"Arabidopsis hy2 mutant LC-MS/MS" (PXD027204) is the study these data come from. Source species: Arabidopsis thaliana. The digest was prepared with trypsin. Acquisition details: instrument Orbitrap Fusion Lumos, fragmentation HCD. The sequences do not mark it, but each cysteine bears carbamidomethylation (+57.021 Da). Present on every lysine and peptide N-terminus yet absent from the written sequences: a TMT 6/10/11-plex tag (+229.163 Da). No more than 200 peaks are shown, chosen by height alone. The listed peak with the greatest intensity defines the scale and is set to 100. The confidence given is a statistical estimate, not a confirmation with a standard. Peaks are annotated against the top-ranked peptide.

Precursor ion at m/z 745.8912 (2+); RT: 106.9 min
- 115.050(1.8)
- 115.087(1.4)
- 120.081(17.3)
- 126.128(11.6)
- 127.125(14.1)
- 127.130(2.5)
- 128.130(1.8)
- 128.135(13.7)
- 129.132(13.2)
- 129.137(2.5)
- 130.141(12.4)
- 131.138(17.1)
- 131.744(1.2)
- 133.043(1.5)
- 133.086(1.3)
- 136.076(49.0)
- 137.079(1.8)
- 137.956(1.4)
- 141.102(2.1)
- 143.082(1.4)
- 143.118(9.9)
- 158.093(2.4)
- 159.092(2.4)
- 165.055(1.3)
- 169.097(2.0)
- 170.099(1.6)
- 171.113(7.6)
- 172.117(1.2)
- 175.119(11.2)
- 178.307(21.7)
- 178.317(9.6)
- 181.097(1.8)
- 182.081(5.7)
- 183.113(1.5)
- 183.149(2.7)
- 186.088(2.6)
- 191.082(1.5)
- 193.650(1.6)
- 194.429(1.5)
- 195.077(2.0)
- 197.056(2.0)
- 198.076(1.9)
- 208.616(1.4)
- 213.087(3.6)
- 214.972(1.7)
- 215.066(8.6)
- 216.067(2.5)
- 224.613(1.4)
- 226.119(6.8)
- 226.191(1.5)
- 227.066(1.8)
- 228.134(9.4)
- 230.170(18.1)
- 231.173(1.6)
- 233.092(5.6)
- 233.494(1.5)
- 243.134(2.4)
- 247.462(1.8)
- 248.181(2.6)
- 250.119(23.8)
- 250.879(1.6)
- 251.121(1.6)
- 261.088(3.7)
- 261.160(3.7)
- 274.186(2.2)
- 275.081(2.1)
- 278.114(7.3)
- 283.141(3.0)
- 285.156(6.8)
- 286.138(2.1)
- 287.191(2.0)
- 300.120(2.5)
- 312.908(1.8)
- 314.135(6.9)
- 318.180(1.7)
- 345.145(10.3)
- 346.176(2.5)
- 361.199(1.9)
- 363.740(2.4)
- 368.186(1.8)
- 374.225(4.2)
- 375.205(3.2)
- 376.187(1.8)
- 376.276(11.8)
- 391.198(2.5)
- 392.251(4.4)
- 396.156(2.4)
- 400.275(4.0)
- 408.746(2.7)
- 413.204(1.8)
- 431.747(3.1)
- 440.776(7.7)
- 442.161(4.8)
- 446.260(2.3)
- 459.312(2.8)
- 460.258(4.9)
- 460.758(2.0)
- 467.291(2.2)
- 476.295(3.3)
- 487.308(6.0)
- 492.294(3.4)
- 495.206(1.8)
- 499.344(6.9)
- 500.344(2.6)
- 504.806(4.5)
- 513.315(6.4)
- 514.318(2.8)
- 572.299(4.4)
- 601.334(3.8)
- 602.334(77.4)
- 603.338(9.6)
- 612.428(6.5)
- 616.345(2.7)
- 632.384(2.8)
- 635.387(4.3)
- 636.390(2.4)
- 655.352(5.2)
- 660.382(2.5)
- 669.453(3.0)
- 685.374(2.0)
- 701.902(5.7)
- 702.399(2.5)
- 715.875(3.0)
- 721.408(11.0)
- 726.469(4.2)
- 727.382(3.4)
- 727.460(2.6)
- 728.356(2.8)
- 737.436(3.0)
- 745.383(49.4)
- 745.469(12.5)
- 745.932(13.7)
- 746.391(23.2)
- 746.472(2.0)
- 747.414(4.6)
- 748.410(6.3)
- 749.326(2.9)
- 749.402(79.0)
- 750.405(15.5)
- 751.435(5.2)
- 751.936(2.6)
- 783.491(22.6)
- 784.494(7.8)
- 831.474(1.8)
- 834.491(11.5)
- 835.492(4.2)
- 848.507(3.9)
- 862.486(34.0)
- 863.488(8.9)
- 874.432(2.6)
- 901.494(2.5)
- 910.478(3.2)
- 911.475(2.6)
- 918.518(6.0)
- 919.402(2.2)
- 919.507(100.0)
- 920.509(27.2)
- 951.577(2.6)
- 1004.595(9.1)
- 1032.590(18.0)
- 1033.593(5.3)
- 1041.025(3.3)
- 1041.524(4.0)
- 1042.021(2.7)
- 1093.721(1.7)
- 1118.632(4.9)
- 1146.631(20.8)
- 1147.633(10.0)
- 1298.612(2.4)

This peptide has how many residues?
Residues: 11.

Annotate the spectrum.
m/z 182.081: y1 +Y
m/z 345.145: y2 +Y
m/z 287.191: b1 +G
m/z 374.225: b2 +S
m/z 487.308: b3 +L
m/z 602.334: b4 +D
m/z 749.402: b5 +F
m/z 862.486: b6 +L
m/z 919.507: b7 +G
m/z 1032.590: b8 +L
m/z 1146.631: b9 +N
m/z 442.161: y3-NH3
m/z 901.494: b7-H2O
m/z 459.312: a3
m/z 721.408: a5
m/z 834.491: a6
m/z 1004.595: a8
m/z 1118.632: a9
m/z 143.118: int(LG-CO)
m/z 171.113: int(LG)
m/z 228.134: int(LN)
m/z 250.119: int(NY-CO)
m/z 261.160: int(FL)
m/z 278.114: int(NY)
m/z 285.156: int(GLN)
m/z 318.180: int(FLG)
m/z 376.187: int(LDF)
m/z 391.198: int(LNY)
m/z 120.081: imm(F)
m/z 136.076: imm(Y)
m/z 230.170: whole tag
m/z 126.128: tag reporter
m/z 127.125: tag reporter
m/z 127.130: tag reporter
m/z 128.130: tag reporter
m/z 128.135: tag reporter
m/z 129.132: tag reporter
m/z 129.137: tag reporter
m/z 130.141: tag reporter
m/z 131.138: tag reporter
m/z 137.079: imm(Y) isotope
m/z 172.117: int(LG) isotope
m/z 231.173: whole tag isotope
m/z 251.121: int(NY-CO) isotope
m/z 603.338: b4 isotope
m/z 750.405: b5 isotope
m/z 835.492: a6 isotope
m/z 863.488: b6 isotope
m/z 920.509: b7 isotope
m/z 1033.593: b8 isotope
m/z 1147.633: b9 isotope

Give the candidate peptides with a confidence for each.
GSLDFLGLNYY, 99%

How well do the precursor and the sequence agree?
That is an error of +1.5 ppm, since the calculated m/z is 745.8901.

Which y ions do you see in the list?
y1 and y2.